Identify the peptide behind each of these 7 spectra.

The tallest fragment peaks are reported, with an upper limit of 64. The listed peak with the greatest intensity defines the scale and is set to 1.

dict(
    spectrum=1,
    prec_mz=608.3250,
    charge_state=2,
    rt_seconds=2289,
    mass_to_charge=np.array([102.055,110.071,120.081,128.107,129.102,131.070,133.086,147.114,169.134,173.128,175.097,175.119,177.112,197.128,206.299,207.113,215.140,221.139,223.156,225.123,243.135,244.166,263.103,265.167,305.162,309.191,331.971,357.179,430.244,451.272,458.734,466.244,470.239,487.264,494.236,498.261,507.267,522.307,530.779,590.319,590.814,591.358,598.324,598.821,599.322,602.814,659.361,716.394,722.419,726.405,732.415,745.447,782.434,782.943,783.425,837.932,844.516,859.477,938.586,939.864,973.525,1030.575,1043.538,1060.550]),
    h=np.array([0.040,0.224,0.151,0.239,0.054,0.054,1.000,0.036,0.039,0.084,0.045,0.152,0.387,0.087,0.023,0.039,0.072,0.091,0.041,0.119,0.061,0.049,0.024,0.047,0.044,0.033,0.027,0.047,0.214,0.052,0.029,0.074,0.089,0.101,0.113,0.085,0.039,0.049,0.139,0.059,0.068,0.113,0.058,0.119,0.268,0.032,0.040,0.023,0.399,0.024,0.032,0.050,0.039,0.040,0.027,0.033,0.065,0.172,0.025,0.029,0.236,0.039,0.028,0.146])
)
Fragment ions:
m/z 110.071: imm(H)
m/z 120.081: imm(F)
m/z 128.107: a1
m/z 175.119: y1
m/z 215.140: a2
m/z 225.123: b2-H2O
m/z 243.135: b2
m/z 305.162: y2-NH3
m/z 357.179: b3
m/z 430.244: y7 2+
m/z 466.244: a4
m/z 487.264: y8 2+
m/z 494.236: b4
m/z 522.307: y4
m/z 530.779: y9 2+
m/z 599.322: prec-H2O 2+
m/z 722.419: y6
m/z 859.477: y7
m/z 973.525: y8
m/z 1043.538: y9-NH3
m/z 1060.550: y9
Putative peptide: [+42.0106]-LSNHISSLFR, probability 0.99
Theoretical neutral mass: 1214.6408 Da

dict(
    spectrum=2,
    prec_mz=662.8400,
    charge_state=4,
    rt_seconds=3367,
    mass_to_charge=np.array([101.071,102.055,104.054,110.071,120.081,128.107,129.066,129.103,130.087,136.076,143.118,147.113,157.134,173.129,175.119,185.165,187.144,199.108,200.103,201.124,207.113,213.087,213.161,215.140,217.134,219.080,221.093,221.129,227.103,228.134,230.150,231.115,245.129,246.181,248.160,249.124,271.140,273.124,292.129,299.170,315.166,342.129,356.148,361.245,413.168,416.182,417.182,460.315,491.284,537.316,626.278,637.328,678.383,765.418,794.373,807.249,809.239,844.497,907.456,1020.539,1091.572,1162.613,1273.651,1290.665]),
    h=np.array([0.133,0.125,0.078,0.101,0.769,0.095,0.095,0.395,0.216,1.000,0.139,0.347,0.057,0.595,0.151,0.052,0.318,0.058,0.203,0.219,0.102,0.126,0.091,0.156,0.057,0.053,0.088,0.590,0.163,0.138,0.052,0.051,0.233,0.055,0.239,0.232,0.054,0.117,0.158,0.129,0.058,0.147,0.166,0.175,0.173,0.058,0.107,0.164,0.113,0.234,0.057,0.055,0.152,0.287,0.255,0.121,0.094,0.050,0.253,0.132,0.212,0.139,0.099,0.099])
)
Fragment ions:
m/z 101.071: imm(Q)
m/z 102.055: imm(E)
m/z 104.054: imm(M)
m/z 129.103: y1-H2O
m/z 130.087: y1-NH3
m/z 136.076: imm(Y)
m/z 147.113: y1
m/z 173.129: a2
m/z 200.103: internal GAA
m/z 201.124: b2
m/z 271.140: internal QAA
m/z 292.129: internal AYG
m/z 299.170: internal AVQ
m/z 315.166: b3
m/z 342.129: internal PDE
m/z 413.168: internal PDEA
m/z 417.182: internal LMGD
m/z 491.284: y4
m/z 637.328: y12-NH3 2+
m/z 794.373: y7
m/z 907.456: y8
m/z 1020.539: y9
m/z 1091.572: y10
m/z 1162.613: y11
m/z 1273.651: y12-NH3
m/z 1290.665: y12
Putative peptide: SINPDEAVAYGAAVQAAILMGDKSEK, probability 0.90
Theoretical neutral mass: 2647.3163 Da

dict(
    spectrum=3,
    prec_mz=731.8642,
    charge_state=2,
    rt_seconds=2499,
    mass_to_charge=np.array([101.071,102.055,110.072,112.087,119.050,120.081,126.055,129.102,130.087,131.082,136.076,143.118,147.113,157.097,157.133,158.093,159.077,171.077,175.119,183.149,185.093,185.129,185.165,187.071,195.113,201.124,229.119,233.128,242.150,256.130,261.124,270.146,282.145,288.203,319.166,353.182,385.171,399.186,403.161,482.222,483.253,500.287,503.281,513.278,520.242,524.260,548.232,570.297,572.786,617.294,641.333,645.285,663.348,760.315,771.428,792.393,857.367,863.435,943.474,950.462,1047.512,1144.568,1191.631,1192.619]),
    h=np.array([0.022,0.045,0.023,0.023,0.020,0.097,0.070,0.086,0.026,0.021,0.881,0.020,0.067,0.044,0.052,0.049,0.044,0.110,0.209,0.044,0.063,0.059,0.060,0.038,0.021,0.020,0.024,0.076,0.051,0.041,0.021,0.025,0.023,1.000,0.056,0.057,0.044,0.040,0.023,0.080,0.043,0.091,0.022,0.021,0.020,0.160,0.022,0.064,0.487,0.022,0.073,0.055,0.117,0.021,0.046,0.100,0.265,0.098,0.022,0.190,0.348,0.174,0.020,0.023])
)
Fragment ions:
m/z 102.055: imm(E)
m/z 112.087: imm(R-NH3)
m/z 131.082: internal SA-CO
m/z 136.076: imm(Y)
m/z 157.097: internal PS-CO
m/z 158.093: y1-NH3
m/z 159.077: internal SA
m/z 175.119: y1
m/z 185.093: internal PS
m/z 195.113: internal PP
m/z 201.124: internal DL-CO
m/z 229.119: internal DL
m/z 233.128: internal YP-CO
m/z 256.130: internal PSA
m/z 261.124: internal YP
m/z 282.145: internal PPS
m/z 288.203: y2
m/z 319.166: b2
m/z 353.182: internal PPSA
m/z 385.171: internal PSAE
m/z 483.253: y4-NH3
m/z 500.287: y4
m/z 513.278: b4
m/z 524.260: y9 2+
m/z 572.786: y10 2+
m/z 663.348: y5
m/z 792.393: y6
m/z 863.435: y7
m/z 950.462: y8
m/z 1047.512: y9
m/z 1144.568: y10
Putative peptide: [+42.0106]-LYPPSAEYPDLR, probability 0.99
Theoretical neutral mass: 1461.7140 Da

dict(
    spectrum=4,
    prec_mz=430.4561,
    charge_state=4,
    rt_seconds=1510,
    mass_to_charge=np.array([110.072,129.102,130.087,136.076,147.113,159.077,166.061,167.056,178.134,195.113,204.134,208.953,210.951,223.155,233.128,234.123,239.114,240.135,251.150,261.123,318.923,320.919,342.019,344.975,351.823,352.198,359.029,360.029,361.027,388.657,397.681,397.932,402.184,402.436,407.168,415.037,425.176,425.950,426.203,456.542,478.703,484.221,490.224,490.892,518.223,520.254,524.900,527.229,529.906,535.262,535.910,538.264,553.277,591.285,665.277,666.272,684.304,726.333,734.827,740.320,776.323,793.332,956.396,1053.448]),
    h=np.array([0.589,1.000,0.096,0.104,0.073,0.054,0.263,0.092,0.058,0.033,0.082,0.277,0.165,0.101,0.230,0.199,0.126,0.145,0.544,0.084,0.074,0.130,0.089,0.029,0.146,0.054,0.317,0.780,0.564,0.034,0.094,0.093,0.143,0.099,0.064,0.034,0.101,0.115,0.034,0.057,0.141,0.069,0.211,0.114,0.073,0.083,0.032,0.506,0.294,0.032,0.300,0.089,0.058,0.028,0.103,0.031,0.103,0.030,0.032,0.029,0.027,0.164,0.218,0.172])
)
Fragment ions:
m/z 110.072: imm(H)
m/z 129.102: y1-H2O
m/z 130.087: y1-NH3
m/z 147.113: y1
m/z 204.134: y2
m/z 223.155: a2
m/z 251.150: b2
m/z 352.198: b3
m/z 402.184: y14 4+
m/z 402.436: y14 4+ 13C
m/z 425.176: internal HTGE
m/z 425.950: prec-H2O 4+
m/z 426.203: prec-NH3 4+
m/z 456.542: y12 3+
m/z 478.703: y8 2+
m/z 490.224: y13 3+
m/z 520.254: b5-H2O
m/z 524.900: b14 3+
m/z 527.229: y9 2+
m/z 535.910: y14 3+
m/z 538.264: b5
m/z 684.304: y12 2+
m/z 734.827: y13 2+
m/z 956.396: y8
m/z 1053.448: y9
Putative peptide: IHTGEKPFIC[+57.0215]N[+0.9840]GC[+57.0215]GK, probability 0.99
Theoretical neutral mass: 1717.7916 Da

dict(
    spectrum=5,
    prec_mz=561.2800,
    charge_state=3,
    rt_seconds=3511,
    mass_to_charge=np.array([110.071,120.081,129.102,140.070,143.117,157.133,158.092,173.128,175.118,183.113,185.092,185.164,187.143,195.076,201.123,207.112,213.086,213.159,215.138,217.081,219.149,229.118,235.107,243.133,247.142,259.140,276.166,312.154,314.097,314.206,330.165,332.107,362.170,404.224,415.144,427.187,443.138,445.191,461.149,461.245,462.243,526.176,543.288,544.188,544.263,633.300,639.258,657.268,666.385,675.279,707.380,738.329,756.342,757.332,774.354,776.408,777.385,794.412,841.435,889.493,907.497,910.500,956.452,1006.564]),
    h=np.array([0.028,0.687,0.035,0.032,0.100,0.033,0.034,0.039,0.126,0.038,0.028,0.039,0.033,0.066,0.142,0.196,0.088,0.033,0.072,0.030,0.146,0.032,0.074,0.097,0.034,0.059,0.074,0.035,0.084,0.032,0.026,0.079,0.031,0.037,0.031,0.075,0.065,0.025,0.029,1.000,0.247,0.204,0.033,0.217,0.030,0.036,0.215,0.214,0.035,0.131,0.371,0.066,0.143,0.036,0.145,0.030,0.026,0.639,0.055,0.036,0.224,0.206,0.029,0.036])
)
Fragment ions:
m/z 120.081: imm(F)
m/z 158.092: y1-NH3
m/z 173.128: internal LS-CO
m/z 175.118: y1
m/z 183.113: internal LS-H2O
m/z 185.164: internal LV-CO
m/z 187.143: internal TL-CO
m/z 201.123: internal LS
m/z 207.112: internal SF-CO
m/z 213.086: b2-H2O
m/z 213.159: internal LV
m/z 215.138: internal TL
m/z 217.081: internal TD
m/z 219.149: internal FV-CO
m/z 235.107: internal SF
m/z 247.142: internal FV
m/z 259.140: y2-NH3
m/z 276.166: y2
m/z 312.154: internal DTL-H2O
m/z 314.097: internal TDD-H2O
m/z 314.206: internal TLV
m/z 330.165: internal DTL
m/z 332.107: internal TDD
m/z 404.224: y3
m/z 443.138: b4-H2O
m/z 445.191: internal DDTL
m/z 461.149: b4
m/z 461.245: y4
m/z 543.288: y5-NH3
m/z 544.188: b5-H2O
m/z 657.268: b6-H2O
m/z 675.279: b6
m/z 707.380: y6
m/z 756.342: b7-H2O
m/z 774.354: b7
m/z 776.408: y14 2+
m/z 777.385: y7-NH3
m/z 794.412: y7
m/z 889.493: y8-H2O
m/z 907.497: y8
m/z 956.452: b9-H2O
m/z 1006.564: y9
Putative peptide: ETDDTLVLSFVGQTR selected as M+1, probability 0.90
Theoretical neutral mass: 1679.8366 Da

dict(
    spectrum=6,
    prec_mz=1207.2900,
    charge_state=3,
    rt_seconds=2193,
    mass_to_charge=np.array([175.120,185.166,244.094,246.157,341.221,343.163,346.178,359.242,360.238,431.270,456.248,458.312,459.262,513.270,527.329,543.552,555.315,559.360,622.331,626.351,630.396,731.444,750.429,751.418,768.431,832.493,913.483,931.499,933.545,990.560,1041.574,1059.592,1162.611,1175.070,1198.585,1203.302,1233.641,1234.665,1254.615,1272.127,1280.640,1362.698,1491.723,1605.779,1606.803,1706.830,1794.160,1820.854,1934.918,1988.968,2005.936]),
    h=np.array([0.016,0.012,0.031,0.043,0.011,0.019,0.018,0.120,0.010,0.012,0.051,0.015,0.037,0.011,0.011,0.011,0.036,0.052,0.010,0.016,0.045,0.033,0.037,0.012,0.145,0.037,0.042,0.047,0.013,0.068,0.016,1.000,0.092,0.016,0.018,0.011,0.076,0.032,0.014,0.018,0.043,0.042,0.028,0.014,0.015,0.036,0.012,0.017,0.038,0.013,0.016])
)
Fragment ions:
m/z 175.120: y1
m/z 244.094: internal AGD
m/z 246.157: y2
m/z 341.221: internal LVQ
m/z 343.163: internal VQD
m/z 346.178: b5 2+
m/z 359.242: y3
m/z 456.248: internal LVQD
m/z 458.312: y4
m/z 559.360: y5
m/z 630.396: y6
m/z 731.444: y7
m/z 832.493: y8
m/z 933.545: y9
m/z 990.560: y10
m/z 1162.611: y12
m/z 1233.641: y13
m/z 1272.127: y25-NH3 2+
m/z 1280.640: y25 2+
m/z 1362.698: y14
m/z 1491.723: y15
m/z 1605.779: y16
m/z 1706.830: y17
m/z 1820.854: y18
m/z 1934.918: y19
m/z 2005.936: y20
Putative peptide: [+42.0106]-DKYKNIGAKLVQDVANNTNEEAGDGTTTATVLAR, probability 0.90
Theoretical neutral mass: 3618.8125 Da

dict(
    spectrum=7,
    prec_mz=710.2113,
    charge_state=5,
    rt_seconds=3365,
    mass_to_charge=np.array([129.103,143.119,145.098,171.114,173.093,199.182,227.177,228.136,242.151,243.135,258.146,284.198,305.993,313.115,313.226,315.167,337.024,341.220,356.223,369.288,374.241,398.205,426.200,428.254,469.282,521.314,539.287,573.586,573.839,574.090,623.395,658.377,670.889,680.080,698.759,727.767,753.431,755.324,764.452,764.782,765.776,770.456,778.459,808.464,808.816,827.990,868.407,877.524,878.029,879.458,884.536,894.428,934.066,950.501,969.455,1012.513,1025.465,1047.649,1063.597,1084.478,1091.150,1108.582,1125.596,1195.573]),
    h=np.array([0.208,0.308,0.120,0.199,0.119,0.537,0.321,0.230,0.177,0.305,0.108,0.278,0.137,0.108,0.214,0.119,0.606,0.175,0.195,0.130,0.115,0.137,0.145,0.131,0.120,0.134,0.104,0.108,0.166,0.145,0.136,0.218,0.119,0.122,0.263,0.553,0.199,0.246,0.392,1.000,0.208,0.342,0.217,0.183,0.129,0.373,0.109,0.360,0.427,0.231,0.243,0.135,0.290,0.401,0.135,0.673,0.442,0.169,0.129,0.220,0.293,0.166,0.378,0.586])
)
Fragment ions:
m/z 129.103: y1-H2O
m/z 143.119: a2
m/z 171.114: b2
m/z 228.136: b3
m/z 258.146: y2-NH3
m/z 284.198: internal GLL
m/z 313.226: a4
m/z 315.167: internal NLS
m/z 341.220: b4
m/z 374.241: y3
m/z 469.282: b5
m/z 521.314: y4
m/z 658.377: y5
m/z 670.889: y12 2+
m/z 698.759: y20 3+
m/z 727.767: y21 3+
m/z 753.431: b8
m/z 770.456: y22 3+
m/z 778.459: y14 2+
m/z 827.990: y15 2+
m/z 877.524: y16 2+
m/z 878.029: y16 2+ 13C
m/z 884.536: y7
m/z 934.066: y17 2+
m/z 1012.513: b11
m/z 1091.150: y21 2+
m/z 1108.582: b12-NH3
m/z 1125.596: b12
Putative peptide: AVGIQGNLSGDLLQSGGLLVVSKGGDKVLLHFVQK, probability 0.99
Theoretical neutral mass: 3545.9934 Da

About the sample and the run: The sample was obtained from Homo sapiens. enzyme=trypsin. The technique used to fragment the peptides was HCD.